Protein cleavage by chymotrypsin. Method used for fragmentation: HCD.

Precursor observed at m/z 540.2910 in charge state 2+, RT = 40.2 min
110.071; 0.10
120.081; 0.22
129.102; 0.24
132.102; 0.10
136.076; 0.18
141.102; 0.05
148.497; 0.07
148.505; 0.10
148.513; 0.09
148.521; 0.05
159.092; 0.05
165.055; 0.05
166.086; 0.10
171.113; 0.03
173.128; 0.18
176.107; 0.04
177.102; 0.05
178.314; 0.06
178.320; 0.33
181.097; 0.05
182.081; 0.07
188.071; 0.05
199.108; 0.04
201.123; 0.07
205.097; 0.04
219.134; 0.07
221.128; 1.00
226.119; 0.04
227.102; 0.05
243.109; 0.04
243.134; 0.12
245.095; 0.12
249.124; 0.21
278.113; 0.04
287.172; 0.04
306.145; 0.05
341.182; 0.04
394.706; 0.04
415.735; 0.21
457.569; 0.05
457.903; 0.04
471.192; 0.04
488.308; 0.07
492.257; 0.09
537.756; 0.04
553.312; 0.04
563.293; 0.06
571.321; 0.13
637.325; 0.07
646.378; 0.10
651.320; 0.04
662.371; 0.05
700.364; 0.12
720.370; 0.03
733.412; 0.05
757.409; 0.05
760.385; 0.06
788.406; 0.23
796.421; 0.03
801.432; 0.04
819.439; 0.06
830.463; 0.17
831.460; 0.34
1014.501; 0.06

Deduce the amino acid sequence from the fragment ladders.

The precursor at m/z 540.2910, charge 2+, has a neutral mass of 1078.567 Da.

The y series is read from the C-terminus and starts from water plus a proton (19.018):
y1 132.102: +113.084 = L/I
y(n) 488.308: +356.206 = an unread stretch
y(n) 646.378: +158.070 = maybe A + S, or G + T; order not shown
y(n) 831.460: +185.082 = maybe A + N, or G + Q; order not shown
Spacing between the final y ion and MH+: 248.11 = maybe F + T; order not shown

b ions, from the N-terminus, starting at a proton (1.007):
b2 249.124: +248.117 = maybe F + T; order not shown
b3 306.145: +57.021 = G
b(n) 720.370: +414.225 = an unread stretch
b(n) 819.439: +99.069 = V
(MH+ - H2O) less the final b ion: 242.13 = maybe E + L/I, or K + N; order not shown

Given the precursor mass, the b ion at 306.145 and the y ion at 646.378 break bonds that are 128.06 apart: Q
Given the precursor mass, the b ion at 720.370 and the y ion at 488.308 break bonds that are 128.10 apart: K
Given the precursor mass, the b ion at 819.439 and the y ion at 132.102 break bonds that are 129.04 apart: E

What the steps support is [gap 248.117]GQ[gap 158.070]KVEL; they leave the rest open. I and L are not distinguished.

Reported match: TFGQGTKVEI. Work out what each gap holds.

The gap of 248.117 is TF, calculated 248.116.
The gap of 158.070 is GT, calculated 158.069.
Its calculated mass is 1078.566 Da, and the precursor gives 1078.567.

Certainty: near certain, 99%
What each peak is: 132.102 is y1, 488.308 is y4, 646.378 is y6, 831.460 is y8, 249.124 is b2, 306.145 is b3, 720.370 is b7, 819.439 is b8, 243.134 is y2-H2O, 757.409 is y7-NH3, 801.432 is b8-H2O, 221.128 is a2, 243.109 is internal GQG, 287.172 is internal GTK, 120.081 is imm(F)